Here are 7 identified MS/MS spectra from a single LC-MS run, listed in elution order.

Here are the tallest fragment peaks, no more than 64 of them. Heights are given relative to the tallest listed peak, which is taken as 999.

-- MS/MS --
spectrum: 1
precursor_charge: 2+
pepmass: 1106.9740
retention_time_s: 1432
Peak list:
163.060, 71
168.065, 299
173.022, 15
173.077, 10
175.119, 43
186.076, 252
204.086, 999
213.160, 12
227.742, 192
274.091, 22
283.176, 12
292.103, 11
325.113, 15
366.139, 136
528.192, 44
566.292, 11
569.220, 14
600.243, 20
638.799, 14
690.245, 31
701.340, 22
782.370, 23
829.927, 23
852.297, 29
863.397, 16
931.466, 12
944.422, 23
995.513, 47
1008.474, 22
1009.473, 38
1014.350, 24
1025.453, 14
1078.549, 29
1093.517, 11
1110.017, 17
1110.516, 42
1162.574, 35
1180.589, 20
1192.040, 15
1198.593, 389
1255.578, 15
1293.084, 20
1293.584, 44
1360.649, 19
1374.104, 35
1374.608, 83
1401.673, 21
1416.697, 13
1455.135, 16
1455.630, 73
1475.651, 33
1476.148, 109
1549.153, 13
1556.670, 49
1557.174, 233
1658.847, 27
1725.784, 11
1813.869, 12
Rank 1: NTTLYIDR with an N-glycan of about 1216 Da, composition not settled, taking the precursor as the M+1 isotope peak (confidence 90%)
Interpreted peaks:
- 168.07: HexNAc-2H2O oxonium
- 175.12: y1
- 186.08: HexNAc-H2O oxonium
- 204.09: HexNAc oxonium
- 366.14: HexHexNAc oxonium
- 528.19: Hex2HexNAc oxonium
- 566.29: y4
- 701.34: Y2++
- 782.37: Y3++
- 863.40: Y4++
- 944.42: Y5++
- 995.51: Y0
- 1198.59: Y1
- 1401.67: Y2
- 1725.78: Y4

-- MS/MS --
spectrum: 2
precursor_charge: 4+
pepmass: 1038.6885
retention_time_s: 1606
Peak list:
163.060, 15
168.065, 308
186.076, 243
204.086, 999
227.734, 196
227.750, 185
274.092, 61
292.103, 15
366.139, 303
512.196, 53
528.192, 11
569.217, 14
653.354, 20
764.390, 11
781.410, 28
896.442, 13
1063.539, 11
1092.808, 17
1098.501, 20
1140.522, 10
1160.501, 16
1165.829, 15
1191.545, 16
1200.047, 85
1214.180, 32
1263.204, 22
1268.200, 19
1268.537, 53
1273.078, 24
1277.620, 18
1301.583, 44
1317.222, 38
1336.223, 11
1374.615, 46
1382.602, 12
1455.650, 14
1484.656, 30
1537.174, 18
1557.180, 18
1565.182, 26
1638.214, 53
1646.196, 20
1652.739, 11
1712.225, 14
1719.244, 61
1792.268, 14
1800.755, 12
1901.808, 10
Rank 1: SQTNLTNC(+57.02)PFHDQPHLMR with an N-glycan of about 1956 Da, composition not settled (confidence 90%)
Interpreted peaks:
- 168.07: HexNAc-2H2O oxonium
- 186.08: HexNAc-H2O oxonium
- 204.09: HexNAc oxonium
- 366.14: HexHexNAc oxonium
- 512.20: HexHexNAcFuc oxonium
- 528.19: Hex2HexNAc oxonium
- 653.35: y5
- 764.39: y6-NH3
- 781.41: y6
- 896.44: y7
- 1098.50: Y0++
- 1200.05: Y1++
- 1273.08: Y1+Fuc++
- 1277.62: y10
- 1301.58: Y2++
- 1374.62: Y2+Fuc++
- 1382.60: Y3++
- 1652.74: y13

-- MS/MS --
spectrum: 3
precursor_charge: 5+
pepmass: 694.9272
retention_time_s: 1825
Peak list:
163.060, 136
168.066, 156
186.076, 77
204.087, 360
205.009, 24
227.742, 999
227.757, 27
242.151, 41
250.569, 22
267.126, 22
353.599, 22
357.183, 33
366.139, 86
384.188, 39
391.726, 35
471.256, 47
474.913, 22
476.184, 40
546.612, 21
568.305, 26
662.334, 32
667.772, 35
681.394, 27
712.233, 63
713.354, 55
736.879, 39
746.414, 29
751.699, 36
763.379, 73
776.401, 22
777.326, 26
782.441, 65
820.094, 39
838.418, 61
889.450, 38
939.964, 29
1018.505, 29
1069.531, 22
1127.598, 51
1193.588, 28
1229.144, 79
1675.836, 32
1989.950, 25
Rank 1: ITQQPLTPASQVN(+1216.42)LTC(+57.02)QVQK (confidence 90%)
Interpreted peaks:
- 168.07: HexNAc-2H2O oxonium
- 186.08: HexNAc-H2O oxonium
- 204.09: HexNAc oxonium
- 366.14: HexHexNAc oxonium
- 384.19: internal PASQ
- 471.26: b4
- 568.31: b5
- 662.33: y5
- 681.39: b6
- 736.88: y13++
- 763.38: y6
- 782.44: b7
- 1127.60: Y0++
- 1229.14: Y1++

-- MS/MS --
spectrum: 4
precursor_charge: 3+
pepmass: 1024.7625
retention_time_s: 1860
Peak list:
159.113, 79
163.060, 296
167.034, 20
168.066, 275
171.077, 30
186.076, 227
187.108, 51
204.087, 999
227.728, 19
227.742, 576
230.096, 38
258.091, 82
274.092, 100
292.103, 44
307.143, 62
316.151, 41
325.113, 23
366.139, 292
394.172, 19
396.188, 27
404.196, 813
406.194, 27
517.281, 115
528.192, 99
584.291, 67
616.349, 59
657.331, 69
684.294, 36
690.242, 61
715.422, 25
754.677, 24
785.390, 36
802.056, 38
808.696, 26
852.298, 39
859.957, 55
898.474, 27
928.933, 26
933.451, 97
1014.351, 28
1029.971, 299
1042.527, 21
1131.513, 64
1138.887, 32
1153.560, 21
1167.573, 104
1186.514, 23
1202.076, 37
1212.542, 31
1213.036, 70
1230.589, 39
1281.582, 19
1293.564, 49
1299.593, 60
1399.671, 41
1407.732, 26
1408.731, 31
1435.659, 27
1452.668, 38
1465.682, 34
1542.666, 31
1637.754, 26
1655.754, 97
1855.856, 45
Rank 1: SVEFTSC(+57.02)NDTVVIPC(+57.02)K carrying about 1216 Da of N-glycan of unsettled composition (confidence 90%)
Interpreted peaks:
- 159.11: a2
- 168.07: HexNAc-2H2O oxonium
- 186.08: HexNAc-H2O oxonium
- 187.11: b2
- 204.09: HexNAc oxonium
- 230.10: internal PC(+57.02)-CO
- 258.09: internal PC(+57.02)
- 307.14: y2
- 316.15: b3
- 366.14: HexHexNAc oxonium
- 404.20: y3
- 517.28: y4
- 528.19: Hex2HexNAc oxonium
- 616.35: y5
- 715.42: y6
- 754.68: Y2+++
- 808.70: Y3+++
- 1029.97: Y1++
- 1131.51: Y2++
- 1212.54: Y3++
- 1213.04: Y3++ isotope
- 1293.56: Y4++
- 1452.67: b13
- 1855.86: Y0

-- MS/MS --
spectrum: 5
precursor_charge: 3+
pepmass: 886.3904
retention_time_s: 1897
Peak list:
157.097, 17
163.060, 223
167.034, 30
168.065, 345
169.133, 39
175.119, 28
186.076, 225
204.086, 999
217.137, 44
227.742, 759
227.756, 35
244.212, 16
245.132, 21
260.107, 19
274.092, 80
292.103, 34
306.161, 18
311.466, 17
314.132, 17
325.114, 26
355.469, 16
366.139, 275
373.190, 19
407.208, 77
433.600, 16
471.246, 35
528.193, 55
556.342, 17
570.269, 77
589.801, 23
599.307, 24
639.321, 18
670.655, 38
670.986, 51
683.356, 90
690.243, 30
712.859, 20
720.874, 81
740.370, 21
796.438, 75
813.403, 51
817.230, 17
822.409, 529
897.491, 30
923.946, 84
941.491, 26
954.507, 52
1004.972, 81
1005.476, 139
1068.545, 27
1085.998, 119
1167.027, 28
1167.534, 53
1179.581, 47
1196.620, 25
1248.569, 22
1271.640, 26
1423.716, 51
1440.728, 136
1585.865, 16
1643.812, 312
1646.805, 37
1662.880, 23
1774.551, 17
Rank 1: IMQNGTILYTMR with an N-glycan of about 1216 Da, composition not settled (confidence 90%)
Interpreted peaks:
- 168.07: HexNAc-2H2O oxonium
- 175.12: y1
- 186.08: HexNAc-H2O oxonium
- 204.09: HexNAc oxonium
- 217.14: a2
- 245.13: b2
- 260.11: internal MQ
- 306.16: y2
- 366.14: HexHexNAc oxonium
- 373.19: b3
- 407.21: y3
- 528.19: Hex2HexNAc oxonium
- 570.27: y4
- 589.80: y10-H2O++
- 683.36: y5
- 720.87: Y0++
- 740.37: b7-H2O
- 796.44: y6
- 822.41: Y1++
- 897.49: y7
- 923.95: Y2++
- 954.51: y8
- 1004.97: Y3++
- 1005.48: Y3++ isotope
- 1068.55: y9
- 1086.00: Y4++
- 1167.03: Y5++
- 1167.53: Y5++ isotope
- 1179.58: y10-NH3
- 1196.62: y10
- 1440.73: Y0
- 1643.81: Y1

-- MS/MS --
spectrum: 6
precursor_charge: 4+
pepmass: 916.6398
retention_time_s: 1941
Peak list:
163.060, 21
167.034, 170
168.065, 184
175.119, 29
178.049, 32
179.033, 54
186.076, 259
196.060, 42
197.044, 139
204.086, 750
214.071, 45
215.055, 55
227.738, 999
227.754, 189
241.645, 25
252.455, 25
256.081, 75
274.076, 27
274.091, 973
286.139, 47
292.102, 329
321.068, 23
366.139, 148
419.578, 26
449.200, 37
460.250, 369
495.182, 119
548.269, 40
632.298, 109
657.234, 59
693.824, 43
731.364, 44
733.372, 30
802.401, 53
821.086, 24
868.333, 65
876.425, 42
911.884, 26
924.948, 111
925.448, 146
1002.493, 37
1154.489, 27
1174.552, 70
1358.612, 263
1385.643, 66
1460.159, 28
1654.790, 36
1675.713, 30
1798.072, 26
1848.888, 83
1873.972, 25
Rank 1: GVEYVC(+57.02)C(+57.02)PPPATPNPSGMAVGDPSTR and O-linked sugar of composition HexNAc1Hex1NeuAc2 (+947.323 Da), position not fixed by the fragments (confidence 90%)
Interpreted peaks:
- 168.07: HexNAc-2H2O oxonium
- 175.12: y1
- 186.08: HexNAc-H2O oxonium
- 204.09: HexNAc oxonium
- 274.09: NeuAc-H2O oxonium
- 286.14: b3
- 292.10: NeuAc oxonium
- 321.07: internal C(+57.02)C(+57.02)
- 366.14: HexHexNAc oxonium
- 449.20: b4
- 460.25: y4
- 548.27: b5
- 632.30: y6
- 657.23: HexHexNAcNeuAc oxonium
- 731.36: y7
- 802.40: y8
- 868.33: b7
- 876.43: y18++
- 924.95: y19++
- 925.45: y19++ isotope
- 1174.55: y12
- 1358.61: Y0++
- 1385.64: y14
- 1460.16: Y1++
- 1654.79: y17
- 1848.89: y19

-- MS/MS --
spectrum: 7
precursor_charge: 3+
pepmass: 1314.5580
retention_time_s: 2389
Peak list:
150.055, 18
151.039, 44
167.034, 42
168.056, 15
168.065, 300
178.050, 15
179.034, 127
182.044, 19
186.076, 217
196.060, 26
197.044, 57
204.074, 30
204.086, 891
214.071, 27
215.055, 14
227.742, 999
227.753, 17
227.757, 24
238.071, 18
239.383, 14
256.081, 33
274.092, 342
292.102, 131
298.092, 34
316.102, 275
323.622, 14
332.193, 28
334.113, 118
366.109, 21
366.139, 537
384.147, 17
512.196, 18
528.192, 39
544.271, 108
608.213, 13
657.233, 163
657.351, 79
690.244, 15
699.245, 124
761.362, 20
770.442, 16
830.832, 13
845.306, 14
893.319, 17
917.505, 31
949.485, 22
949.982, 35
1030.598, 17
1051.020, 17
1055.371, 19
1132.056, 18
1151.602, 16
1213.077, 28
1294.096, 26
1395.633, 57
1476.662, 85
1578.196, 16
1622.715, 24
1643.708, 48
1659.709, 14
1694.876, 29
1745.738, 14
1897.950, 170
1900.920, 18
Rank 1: YTGNASALFILPDQGK plus an N-glycan near 2247 Da; its composition is open (confidence 90%)
Interpreted peaks:
- 168.07: HexNAc-2H2O oxonium
- 186.08: HexNAc-H2O oxonium
- 204.09: HexNAc oxonium
- 274.09: NeuAc-H2O oxonium
- 292.10: NeuAc oxonium
- 332.19: y3
- 366.14: HexHexNAc oxonium
- 512.20: HexHexNAcFuc oxonium
- 528.19: Hex2HexNAc oxonium
- 544.27: y5
- 657.23: HexHexNAcNeuAc oxonium
- 657.35: y6
- 770.44: y7
- 917.51: y8
- 949.49: Y1++
- 949.98: Y1++ isotope
- 1030.60: y9
- 1051.02: Y2++
- 1132.06: Y3++
- 1151.60: b11
- 1213.08: Y4++
- 1294.10: Y5++
- 1694.88: Y0
- 1897.95: Y1

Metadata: Digestion enzyme: trypsin. Which fragmentation method? HCD.